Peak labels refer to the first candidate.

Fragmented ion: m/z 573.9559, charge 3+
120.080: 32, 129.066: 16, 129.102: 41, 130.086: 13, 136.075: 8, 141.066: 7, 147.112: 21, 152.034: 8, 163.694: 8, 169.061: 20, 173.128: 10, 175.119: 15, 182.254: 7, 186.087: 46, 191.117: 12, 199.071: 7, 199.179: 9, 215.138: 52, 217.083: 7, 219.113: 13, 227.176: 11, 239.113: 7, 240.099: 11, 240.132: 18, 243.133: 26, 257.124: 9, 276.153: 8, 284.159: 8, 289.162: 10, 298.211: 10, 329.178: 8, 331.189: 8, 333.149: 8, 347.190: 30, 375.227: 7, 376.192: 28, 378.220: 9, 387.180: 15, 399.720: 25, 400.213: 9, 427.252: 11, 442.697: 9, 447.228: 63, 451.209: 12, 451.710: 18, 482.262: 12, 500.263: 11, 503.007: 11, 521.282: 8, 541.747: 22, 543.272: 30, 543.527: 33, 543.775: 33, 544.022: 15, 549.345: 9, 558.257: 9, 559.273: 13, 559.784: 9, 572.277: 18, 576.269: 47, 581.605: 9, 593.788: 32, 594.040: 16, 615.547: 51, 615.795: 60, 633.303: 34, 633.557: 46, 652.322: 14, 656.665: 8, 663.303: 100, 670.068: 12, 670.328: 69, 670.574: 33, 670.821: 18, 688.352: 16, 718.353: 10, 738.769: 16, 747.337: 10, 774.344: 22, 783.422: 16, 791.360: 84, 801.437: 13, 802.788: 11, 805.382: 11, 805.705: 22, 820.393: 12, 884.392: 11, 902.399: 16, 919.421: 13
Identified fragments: [(175.119, "y1 +R"), (289.162, "y2 +N"), (376.192, "y3 +S"), (447.228, "y4 +A"), (576.269, "y5 +E"), (663.303, "y6 +S"), (791.360, "y7 +Q"), (919.421, "y8 +Q"), (387.180, "b3 +EKE"), (500.263, "b4 +L"), (688.352, "b6 +TS"), (801.437, "b7 +L"), (558.257, "y5-18"), (774.344, "y7-17"), (902.399, "y8-17"), (451.209, "y8-18^2"), (451.710, "y8-17^2"), (240.132, "b2-18"), (482.262, "b4-18"), (670.328, "b6-18"), (783.422, "b7-18"), (329.178, "int(SLQ)")]
Matches:
  EKELTSLQQSEASNR (99%)
Molecular formula: C69H118N22O29
Cleavages seen: 11 of 14
Protein match: Mitotic chromosome and X-chromosome-associated protein mix-1 (mix-1, Q09591)
Location: 929-943
Order not fixed by the main ion series: E1-E3, T5-S6

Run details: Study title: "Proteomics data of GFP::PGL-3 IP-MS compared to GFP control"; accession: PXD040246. The biological material was derived from Caenorhabditis elegans. The sample: material: embryos; treatment: heat stress (26 °C); extract: GFP-Trap immunoprecipitation. Digestion enzyme: trypsin. The spectra come from Orbitrap Exploris 480, and fragmentation was by HCD.